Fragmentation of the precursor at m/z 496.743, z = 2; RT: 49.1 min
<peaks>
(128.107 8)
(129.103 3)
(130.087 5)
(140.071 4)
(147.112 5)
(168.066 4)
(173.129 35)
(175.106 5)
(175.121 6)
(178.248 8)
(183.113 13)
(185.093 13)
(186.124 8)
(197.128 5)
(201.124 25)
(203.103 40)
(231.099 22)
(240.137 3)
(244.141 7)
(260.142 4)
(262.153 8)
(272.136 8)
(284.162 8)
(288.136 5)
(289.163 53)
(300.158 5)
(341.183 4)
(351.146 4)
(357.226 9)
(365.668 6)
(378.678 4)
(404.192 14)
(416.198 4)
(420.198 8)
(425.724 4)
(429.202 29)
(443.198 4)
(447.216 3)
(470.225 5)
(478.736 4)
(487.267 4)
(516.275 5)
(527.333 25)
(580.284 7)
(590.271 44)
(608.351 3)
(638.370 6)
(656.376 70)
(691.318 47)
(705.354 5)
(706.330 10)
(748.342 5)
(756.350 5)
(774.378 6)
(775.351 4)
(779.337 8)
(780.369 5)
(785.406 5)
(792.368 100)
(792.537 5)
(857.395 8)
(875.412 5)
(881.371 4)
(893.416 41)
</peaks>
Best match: VTTTWDNR, 0.99
Elemental formula: C42H65N13O15
Calculated monoisotopic mass: 991.4723 Da
Matched intensity: 55%
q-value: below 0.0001
Source protein: acylaminoacyl-peptidase (dpf-5, Q9TYX1)
Residues: 49-56
Observed mass: 991.471 Da
Annotation:
ion	m/z
a2	173.13
y1	175.12
b2-H2O	183.11
internal-TT-H2O	185.09
b2	201.12
internal-TT	203.10
internal-TW-CO	260.14
y2-NH3	272.14
b3-H2O	284.16
internal-TW	288.14
y2	289.16
y3	404.19
y7++	447.22
y4	590.27
y5	691.32
y6	792.37
y7-H2O	875.41
y7	893.42

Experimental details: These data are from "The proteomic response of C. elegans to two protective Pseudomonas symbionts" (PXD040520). The sample material stems from Caenorhabditis elegans. Conditions of this sample: material: whole body; genotype: wild type; treatment: Pseudomonas lurida MYb11; time: 12 h post L4 (young adult); medium: peptone-free medium plates. Digestion protease: trypsin. For these measurements the instrument was Orbitrap Fusion Lumos and fragmentation was done by HCD.